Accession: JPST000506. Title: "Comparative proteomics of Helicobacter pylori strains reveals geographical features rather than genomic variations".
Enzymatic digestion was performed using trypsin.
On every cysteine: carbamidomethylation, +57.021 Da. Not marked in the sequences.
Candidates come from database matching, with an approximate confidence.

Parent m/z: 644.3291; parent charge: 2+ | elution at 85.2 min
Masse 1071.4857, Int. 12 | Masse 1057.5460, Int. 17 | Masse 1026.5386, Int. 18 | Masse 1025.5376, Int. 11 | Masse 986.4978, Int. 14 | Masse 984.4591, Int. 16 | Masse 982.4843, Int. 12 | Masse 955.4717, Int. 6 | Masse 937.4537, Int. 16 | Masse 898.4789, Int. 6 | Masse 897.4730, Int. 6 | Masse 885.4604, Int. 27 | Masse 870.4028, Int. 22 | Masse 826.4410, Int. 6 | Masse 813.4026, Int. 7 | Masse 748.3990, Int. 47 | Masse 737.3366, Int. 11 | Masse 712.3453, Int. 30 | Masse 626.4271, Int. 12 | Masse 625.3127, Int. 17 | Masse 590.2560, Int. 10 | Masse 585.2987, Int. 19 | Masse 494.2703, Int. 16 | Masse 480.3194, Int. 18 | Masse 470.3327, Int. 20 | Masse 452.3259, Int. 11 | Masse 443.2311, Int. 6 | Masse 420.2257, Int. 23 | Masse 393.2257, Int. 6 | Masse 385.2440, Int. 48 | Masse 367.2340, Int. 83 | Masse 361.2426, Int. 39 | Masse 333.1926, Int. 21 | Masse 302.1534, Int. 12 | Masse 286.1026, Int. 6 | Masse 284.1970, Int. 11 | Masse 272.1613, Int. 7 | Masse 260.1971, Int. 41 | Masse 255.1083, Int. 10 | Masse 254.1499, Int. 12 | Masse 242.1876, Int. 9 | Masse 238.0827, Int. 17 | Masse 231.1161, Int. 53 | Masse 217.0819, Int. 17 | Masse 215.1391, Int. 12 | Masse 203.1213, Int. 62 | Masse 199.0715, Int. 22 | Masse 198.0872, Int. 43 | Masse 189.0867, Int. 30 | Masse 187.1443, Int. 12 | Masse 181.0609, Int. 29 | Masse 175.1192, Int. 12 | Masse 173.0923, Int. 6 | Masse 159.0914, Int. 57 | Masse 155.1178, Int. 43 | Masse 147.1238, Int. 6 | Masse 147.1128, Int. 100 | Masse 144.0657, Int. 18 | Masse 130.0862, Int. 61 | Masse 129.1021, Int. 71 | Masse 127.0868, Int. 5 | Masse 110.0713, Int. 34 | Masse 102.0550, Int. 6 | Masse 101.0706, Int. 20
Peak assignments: 147.1128 (y_1) | 333.1926 (y_2) | 420.2257 (y_3) | 748.3990 (y_7) | 885.4604 (y_8) | 443.2311 (y_8^2) | 986.4978 (y_9) | 1057.5460 (y_10) | 231.1161 (b_2) | 302.1534 (b_3) | 955.4717 (b_10) | 129.1021 (y_1-H2O) | 130.0862 (y_1-NH3) | 737.3366 (b_8-H2O) | 937.4537 (b_10-H2O) | 203.1213 (a_2) | 254.1499 (int GTI-H2O) | 272.1613 (int GTI) | 110.0713 (Imm-H) | 159.0914 (Imm-W)
Candidate: VMATHGGTISWK
Match confidence: almost certain, 99%
Mods: none
Chemical formula: C57H90N16O16S
Theoretical neutral mass: 1286.6441 Da
Precursor mass error: -0.4 ppm
Backbone bonds with an ion: 7 of 11
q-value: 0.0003
Stretches of unproven order: V1-M2, G6-I9